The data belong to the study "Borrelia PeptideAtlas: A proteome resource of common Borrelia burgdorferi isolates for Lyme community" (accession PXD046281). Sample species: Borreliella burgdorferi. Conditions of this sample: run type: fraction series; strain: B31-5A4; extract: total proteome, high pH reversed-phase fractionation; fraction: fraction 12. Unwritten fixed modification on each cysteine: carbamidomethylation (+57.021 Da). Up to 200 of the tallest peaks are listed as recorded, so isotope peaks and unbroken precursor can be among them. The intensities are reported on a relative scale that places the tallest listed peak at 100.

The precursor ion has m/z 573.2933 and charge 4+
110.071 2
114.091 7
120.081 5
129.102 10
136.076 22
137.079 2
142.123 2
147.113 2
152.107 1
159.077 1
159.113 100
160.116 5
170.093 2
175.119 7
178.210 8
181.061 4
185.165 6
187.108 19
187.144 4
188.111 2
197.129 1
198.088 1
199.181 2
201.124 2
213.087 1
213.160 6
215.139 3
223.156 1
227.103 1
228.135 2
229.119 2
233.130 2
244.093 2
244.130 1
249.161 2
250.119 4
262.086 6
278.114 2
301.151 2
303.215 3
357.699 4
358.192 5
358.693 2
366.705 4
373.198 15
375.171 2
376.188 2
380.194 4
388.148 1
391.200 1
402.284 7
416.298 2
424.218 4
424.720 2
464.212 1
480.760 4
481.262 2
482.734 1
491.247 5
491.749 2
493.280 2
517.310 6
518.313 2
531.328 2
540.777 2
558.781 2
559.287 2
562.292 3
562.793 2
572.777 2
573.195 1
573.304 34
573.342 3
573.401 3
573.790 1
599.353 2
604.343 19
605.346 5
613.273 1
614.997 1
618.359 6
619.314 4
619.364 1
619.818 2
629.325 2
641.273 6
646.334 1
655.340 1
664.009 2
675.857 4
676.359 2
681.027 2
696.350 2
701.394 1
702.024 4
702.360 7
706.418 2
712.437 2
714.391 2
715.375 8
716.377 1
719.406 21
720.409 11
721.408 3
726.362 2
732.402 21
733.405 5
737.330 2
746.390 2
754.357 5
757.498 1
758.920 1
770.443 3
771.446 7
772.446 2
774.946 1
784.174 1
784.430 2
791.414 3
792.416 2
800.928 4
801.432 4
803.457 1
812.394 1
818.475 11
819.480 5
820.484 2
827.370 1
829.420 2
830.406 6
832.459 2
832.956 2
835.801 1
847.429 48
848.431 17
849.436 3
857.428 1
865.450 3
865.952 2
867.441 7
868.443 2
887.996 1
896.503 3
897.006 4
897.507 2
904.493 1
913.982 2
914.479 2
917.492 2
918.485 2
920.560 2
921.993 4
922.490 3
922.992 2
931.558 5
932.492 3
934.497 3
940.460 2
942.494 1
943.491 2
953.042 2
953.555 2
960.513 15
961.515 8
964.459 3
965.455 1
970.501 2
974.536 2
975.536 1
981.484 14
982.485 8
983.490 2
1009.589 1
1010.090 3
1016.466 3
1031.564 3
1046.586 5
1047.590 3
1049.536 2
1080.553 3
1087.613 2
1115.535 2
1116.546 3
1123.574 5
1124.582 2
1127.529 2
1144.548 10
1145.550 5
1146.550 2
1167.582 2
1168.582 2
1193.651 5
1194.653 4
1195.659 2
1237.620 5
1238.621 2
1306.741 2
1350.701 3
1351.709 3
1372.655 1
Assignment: SVNM[Oxidation]LEHILNYLDQSDVKR - 99%
Modifications: oxidation on M4
Molecular formula: C98H160N28O33S
Theoretical neutral mass: 2289.1423 Da
Error: +0.8 ppm
Backbone bonds with an ion: 17 of 18
Neutral mass: 2289.144 Da
Residues whose order the peaks leave open: S1-V2
Peak identities:
  110.071 H immonium
  136.076 Y immonium
  137.079 Y immonium isotope
  159.113 a2
  160.116 a2 isotope
  175.119 y1
  187.108 b2
  188.111 b2 isotope
  201.124 internal-LD-CO
  228.135 internal-LN
  229.119 internal-LD
  244.093 internal-DQ
  250.119 internal-NY-CO
  262.086 internal-NM[Oxidation]
  278.114 internal-NY
  301.151 b3
  303.215 y2
  357.699 y6-H2O 2+
  358.192 y6-NH3 2+
  358.693 y6-NH3 2+ isotope
  366.705 y6 2+
  375.171 internal-NM[Oxidation]L
  380.194 internal-LEH
  391.200 internal-LNY
  402.284 y3
  424.218 y7 2+
  424.720 y7 2+ isotope
  480.760 y8 2+
  481.262 y8 2+ isotope
  493.280 internal-LEHI
  517.310 y4
  518.313 y4 isotope
  562.292 y9 2+
  562.793 y9 2+ isotope
  604.343 y5
  605.346 y5 isotope
  614.997 y15 3+
  619.314 y10 2+
  619.818 y10 2+ isotope
  664.009 y16 3+
  675.857 y11 2+
  676.359 y11 2+ isotope
  702.024 y17 3+
  702.360 y17 3+ isotope
  714.391 y6-H2O
  715.375 y6-NH3
  716.377 y6-NH3 isotope
  732.402 y6
  733.405 y6 isotope
  800.928 y13 2+
  801.432 y13 2+ isotope
  827.370 b7
  829.420 y7-H2O
  830.406 y7-NH3
  847.429 y7
  848.431 y7 isotope
  849.436 y7 2nd isotope
  865.450 y14 2+
  865.952 y14 2+ isotope
  921.993 y15 2+
  922.490 y15 2+ isotope
  922.992 y15 2+ 2nd isotope
  940.460 b8
  942.494 y8-H2O
  943.491 y8-NH3
  960.513 y8
  961.515 y8 isotope
  1123.574 y9
  1124.582 y9 isotope
  1167.582 b10
  1168.582 b10 isotope
  1237.620 y10
  1238.621 y10 isotope
  1350.701 y11
  1351.709 y11 isotope